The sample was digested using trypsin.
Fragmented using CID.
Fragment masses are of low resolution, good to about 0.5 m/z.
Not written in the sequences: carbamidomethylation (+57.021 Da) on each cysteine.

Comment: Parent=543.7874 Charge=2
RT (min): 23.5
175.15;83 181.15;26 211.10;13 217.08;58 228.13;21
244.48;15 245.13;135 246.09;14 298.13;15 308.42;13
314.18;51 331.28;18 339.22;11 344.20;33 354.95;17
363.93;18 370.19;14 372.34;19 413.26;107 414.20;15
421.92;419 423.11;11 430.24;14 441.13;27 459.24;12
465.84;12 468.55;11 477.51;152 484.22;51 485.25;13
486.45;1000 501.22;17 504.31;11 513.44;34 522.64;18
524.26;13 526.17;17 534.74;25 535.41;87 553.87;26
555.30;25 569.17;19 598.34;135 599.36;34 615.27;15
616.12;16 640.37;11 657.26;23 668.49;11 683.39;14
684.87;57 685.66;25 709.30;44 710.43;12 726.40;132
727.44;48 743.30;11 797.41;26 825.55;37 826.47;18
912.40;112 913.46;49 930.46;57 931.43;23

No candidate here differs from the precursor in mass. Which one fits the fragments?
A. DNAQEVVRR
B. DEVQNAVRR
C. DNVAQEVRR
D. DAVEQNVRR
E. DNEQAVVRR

The answer is DEVQNAVRR, option B.

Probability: 99%
Peaks accounted for: 486.45 = y8^2, 421.92 = y7^2, 477.51 = y8-18^2, 245.13 = b2, 598.34 = y5-17, 726.40 = y6-17, 912.40 = b8, 413.26 = y3-17, 175.15 = y1, 217.08 = a2, 314.18 = y2-17, 484.22 = y4-17, 913.46 = b8 iso1, 727.44 = y6-17 iso1, 825.55 = y7-17, 599.36 = y5-17 iso1, 344.20 = b3, 534.74 = prec-18^2, 657.26 = b6, 826.47 = y7-17 iso1, 414.20 = y3-17 iso1, 485.25 = y4-17 iso1